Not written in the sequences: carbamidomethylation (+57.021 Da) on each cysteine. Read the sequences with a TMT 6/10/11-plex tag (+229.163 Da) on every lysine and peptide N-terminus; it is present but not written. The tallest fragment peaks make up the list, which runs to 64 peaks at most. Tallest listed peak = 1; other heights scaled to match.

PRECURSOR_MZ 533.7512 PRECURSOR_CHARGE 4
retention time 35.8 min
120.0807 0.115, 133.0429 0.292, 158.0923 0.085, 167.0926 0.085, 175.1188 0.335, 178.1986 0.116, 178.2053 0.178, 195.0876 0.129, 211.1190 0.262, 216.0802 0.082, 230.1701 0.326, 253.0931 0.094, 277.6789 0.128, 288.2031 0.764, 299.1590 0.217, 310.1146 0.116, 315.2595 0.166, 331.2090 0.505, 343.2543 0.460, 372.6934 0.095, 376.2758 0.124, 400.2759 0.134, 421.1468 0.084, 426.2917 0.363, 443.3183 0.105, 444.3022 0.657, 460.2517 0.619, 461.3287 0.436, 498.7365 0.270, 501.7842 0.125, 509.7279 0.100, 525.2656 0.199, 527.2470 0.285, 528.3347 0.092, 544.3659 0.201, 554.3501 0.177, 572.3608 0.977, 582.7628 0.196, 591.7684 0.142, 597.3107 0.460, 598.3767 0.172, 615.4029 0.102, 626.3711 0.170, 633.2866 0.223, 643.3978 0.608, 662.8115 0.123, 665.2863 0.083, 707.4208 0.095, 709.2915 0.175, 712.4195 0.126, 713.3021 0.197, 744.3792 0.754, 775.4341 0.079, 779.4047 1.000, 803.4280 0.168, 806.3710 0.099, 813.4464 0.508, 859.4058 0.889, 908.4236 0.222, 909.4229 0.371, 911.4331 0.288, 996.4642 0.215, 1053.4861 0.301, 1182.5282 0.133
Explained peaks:
y1+ +R: 175.1188
y3+ +GV: 331.2090
y4+ +E: 460.2517
y5+ +H: 597.3107
y5++: 299.1590
y6+ +F: 744.3792
y6++: 372.6934
y7+ +D: 859.4058
y8+ +H: 996.4642
y8++: 498.7365
y9+ +G: 1053.4861
y9++: 527.2470
y10+ +E: 1182.5282
y10++: 591.7684
y11++ +M[Oxidation]: 665.2863
b1+ +I: 343.2543
b2+ +T: 444.3022
b3+ +Q: 572.3608
b4+ +A: 643.3978
b5+ +C: 803.4280
y1-NH3+: 158.0923
y10-H2O++: 582.7628
y11-CH4SO++: 633.2866
b2-H2O+: 426.2917
b3-H2O+: 554.3501
b4-NH3+: 626.3711
a1+: 315.2595
a3+: 544.3659
a4+: 615.4029
a5+: 775.4341
int GH-CO: 167.0926
int GH: 195.0876
int HD: 253.0931
int GHD: 310.1146
imm F: 120.0807
imm C(cam): 133.0429
cleaved tag: 230.1701
Candidate: ITQACM[Oxidation]EGHDFHEGVR (99%)
Chemical formula: C86[13C]4H139N26[15N]O29S2
Mass error: -1.0 ppm
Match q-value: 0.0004
Taxon: Mus musculus
Precursor neutral mass: 2130.976 Da
Residues whose order the peaks leave open: G14-V15

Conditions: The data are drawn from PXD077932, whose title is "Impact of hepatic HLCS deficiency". The sample analysed here came from Mus musculus. Sample details: run type: fraction series; material: liver; genotype: Hlcs floxed; time: 24 h fasted; tmt mix: eGFP-injected control and iCre-injected Hlcs liver knockout; fraction: 21. The digestion used trypsin. Note that the data were acquired on Orbitrap Fusion Lumos with HCD fragmentation.